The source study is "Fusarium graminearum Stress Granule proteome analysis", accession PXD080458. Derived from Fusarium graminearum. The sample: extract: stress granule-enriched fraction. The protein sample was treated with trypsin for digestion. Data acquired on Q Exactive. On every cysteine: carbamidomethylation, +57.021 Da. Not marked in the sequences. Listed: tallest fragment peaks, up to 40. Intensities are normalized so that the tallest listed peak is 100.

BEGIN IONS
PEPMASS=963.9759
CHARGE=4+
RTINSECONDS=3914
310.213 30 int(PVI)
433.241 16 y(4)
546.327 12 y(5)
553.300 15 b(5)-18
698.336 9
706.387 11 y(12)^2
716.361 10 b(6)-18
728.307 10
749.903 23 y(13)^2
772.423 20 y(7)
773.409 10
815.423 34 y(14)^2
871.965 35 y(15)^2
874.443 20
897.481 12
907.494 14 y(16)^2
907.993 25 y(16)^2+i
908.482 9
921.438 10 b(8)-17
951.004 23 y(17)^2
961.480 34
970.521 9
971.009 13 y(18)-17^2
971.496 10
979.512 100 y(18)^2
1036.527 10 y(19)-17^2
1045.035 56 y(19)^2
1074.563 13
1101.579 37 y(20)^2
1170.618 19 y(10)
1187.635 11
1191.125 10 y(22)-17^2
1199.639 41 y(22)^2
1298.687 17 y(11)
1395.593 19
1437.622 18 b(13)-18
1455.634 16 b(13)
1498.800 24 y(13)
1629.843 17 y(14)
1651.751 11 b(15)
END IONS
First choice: ELLNTYGFEGDDTPVIMGSALMSLQNQRPEIGTQK
Probability correct: 90%
Mods: none; Molecular formula: C166H266N44O57S2; Theoretical neutral mass: 3851.8710 Da; Precursor error: +0.9 ppm; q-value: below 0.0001; Residues the ladder does not order: E1-T13, P14-V15, N26-R28, P29-E30, G32-K35